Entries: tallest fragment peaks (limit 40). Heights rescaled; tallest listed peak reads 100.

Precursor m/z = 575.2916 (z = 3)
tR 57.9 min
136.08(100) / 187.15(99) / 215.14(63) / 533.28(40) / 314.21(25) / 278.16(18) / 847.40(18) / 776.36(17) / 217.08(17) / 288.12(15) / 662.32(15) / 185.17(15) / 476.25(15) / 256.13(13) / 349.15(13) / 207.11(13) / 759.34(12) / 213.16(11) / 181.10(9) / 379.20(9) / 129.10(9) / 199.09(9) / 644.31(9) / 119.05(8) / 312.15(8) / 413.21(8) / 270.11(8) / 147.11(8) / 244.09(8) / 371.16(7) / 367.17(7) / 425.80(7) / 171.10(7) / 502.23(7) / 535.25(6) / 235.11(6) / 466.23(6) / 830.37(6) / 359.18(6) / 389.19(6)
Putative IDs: {"TLVISEAYANEGPTMK": "99%"}
Modified residues: none; Chemical formula: C75H122N18O26S; Calculated monoisotopic mass: 1722.8498 Da; Backbone bonds with an ion: 10 of 15; Protein: Large ribosomal subunit protein uL22 (rplV, Q8NT02); Observed mass: 1722.853 Da
Explained peaks:
mz,ion
129.10,y1-H2O
136.08,imm Y
147.11,y1
181.10,y3-H2O(2+)
185.17,internal LV-CO
187.15,a2
207.11,internal AY-CO
213.16,internal LV
215.14,b2
217.08,internal SE
235.11,internal AY
244.09,internal NE
256.13,internal GPT
270.11,internal SEA-H2O
278.16,y2
288.12,internal SEA
314.21,b3
349.15,internal YAN
379.20,y3
476.25,y4
533.28,y5
644.31,y6-H2O
662.32,y6
759.34,y7-NH3
776.36,y7
830.37,y8-NH3
847.40,y8

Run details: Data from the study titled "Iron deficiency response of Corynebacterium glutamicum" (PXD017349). Sample species: Corynebacterium glutamicum ATCC 13032. Sample details: strain: ATCC 13032; genotype: wild type; material: cells; medium: glucose minimal medium; time: late exponential phase; treatment: regular iron; dose: 36 µM iron. The protein sample was treated with trypsin for digestion. For these measurements the instrument was TripleTOF 6600.